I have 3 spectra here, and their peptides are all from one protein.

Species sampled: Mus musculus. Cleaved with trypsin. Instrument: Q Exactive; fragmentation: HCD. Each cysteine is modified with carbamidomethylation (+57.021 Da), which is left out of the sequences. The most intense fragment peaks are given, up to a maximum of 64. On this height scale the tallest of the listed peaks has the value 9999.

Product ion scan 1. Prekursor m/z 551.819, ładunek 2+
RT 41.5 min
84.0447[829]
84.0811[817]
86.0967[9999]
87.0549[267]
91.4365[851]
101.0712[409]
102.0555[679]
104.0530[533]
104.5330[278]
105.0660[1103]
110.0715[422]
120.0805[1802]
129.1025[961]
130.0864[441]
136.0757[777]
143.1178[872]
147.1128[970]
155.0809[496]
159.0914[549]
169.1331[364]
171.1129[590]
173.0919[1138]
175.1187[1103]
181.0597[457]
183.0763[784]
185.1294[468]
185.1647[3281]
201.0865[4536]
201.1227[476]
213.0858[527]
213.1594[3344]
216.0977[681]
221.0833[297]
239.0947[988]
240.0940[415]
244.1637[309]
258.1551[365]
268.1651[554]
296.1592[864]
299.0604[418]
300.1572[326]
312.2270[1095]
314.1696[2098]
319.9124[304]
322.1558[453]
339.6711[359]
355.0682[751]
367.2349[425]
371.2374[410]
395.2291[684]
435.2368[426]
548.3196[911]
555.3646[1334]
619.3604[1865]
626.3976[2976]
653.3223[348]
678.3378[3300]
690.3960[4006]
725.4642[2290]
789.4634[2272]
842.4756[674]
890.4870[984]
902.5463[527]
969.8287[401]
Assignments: y1 175.1187 | y2 322.1558 | y3 435.2368 | y4 548.3196 | y5 619.3604 | y6 690.3960 | y7 789.4634 | y8 902.5463 | b2 201.0865 | b3 314.1696 | y2-CH4SO 258.1551 | y3-CH4SO 371.2374 | y6-CH4SO 626.3976 | y7-CH4SO 725.4642 | b2-H2O 183.0763 | b3-H2O 296.1592 | a1 102.0555 | a2 173.0919 | int VA-CO 143.1178 | int VA 171.1129 | int AI 185.1294 | int IV-CO 185.1647 | int IV 213.1594 | imm E-H2O 84.0447 | imm L/I 86.0967 | imm M 104.0530
Match: EAIVAALLM(+15.99)R [99%]

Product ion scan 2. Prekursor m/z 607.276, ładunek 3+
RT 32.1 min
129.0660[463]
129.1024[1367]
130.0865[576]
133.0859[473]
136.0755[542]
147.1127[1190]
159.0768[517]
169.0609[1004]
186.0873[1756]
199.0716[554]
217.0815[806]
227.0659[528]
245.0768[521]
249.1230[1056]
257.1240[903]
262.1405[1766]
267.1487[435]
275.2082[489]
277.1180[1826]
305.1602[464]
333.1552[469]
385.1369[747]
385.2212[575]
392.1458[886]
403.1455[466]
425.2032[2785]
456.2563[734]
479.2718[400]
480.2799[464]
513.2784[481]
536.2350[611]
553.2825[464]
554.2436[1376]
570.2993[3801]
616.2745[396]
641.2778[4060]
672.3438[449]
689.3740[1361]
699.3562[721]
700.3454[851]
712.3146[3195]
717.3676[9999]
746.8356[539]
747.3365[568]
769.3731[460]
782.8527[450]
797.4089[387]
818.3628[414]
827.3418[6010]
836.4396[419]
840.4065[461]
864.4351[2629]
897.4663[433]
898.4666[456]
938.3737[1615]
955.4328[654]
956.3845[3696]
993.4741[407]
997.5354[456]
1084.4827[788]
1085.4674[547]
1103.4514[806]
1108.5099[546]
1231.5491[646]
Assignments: y1 147.1127 | y2 262.1405 | y3 425.2032 | y4 554.2436 | y5 641.2778 | y6 712.3146 | y7 827.3418 | y8 956.3845 | y9 1103.4514 | b4 385.2212 | b5 456.2563 | b6 513.2784 | b7 570.2993 | b8 717.3676 | b9 864.4351 | b10 993.4741 | b11 1108.5099 | y1-H2O 129.1024 | y1-NH3 130.0865 | y4-H2O 536.2350 | y8-H2O 938.3737 | b8-H2O 699.3562 | b8-NH3 700.3454 | a8 689.3740 | a9 836.4396 | int AG 129.0660 | int AS 159.0768 | int GQ 186.0873 | int SE-H2O 199.0716 | int SE 217.0815 | int ED-H2O 227.0659 | int ED 245.0768 | int FE-CO 249.1230 | int GQA 257.1240 | int FE 277.1180 | int AGGF 333.1552 | int FED 392.1458 | int EDAS 403.1455 | imm Y 136.0755
Match: KGQAAGGFFEDASEYDK [99%]

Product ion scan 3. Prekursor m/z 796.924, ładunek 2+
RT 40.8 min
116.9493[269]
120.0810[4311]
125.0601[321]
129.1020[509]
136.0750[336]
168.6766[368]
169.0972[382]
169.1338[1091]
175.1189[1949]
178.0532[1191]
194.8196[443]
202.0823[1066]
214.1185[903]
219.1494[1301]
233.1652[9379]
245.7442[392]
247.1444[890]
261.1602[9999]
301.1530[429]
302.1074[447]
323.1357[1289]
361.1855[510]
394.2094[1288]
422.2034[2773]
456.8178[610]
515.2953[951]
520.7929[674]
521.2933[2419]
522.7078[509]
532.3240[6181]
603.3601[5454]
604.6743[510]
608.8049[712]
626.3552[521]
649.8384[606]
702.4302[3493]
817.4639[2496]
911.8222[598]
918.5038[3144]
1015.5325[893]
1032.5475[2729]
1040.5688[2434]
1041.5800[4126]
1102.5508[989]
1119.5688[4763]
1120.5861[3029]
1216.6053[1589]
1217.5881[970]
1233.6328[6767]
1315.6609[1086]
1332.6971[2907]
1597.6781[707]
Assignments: y1 175.1189 | y4 532.3240 | y5 603.3601 | y6 702.4302 | y7 817.4639 | y8 918.5038 | y9 1032.5475 | y10 1119.5688 | y11 1233.6328 | y12 1332.6971 | b2 261.1602 | y4-NH3 515.2953 | y10-NH3 1102.5508 | y11-NH3 1216.6053 | y11-NH3^2+ 608.8049 | y12-NH3 1315.6609 | a2 233.1652 | int AP 169.0972 | int NS 202.0823 | int VN 214.1185 | int FV-CO 219.1494 | int FV 247.1444 | int VNS 301.1530 | int FVN 361.1855 | imm F 120.0810
Match: IFVNSNTDVAPFLR [99%]

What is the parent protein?
Probable ATP-dependent RNA helicase DDX27 (Ddx27, Q921N6).

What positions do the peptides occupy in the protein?
KGQAAGGFFEDASEYDK (166-182), IFVNSNTDVAPFLR (389-402), EAIVAALLMR (417-426).

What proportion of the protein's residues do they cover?
Sequence coverage is 5% (41 of 760 residues).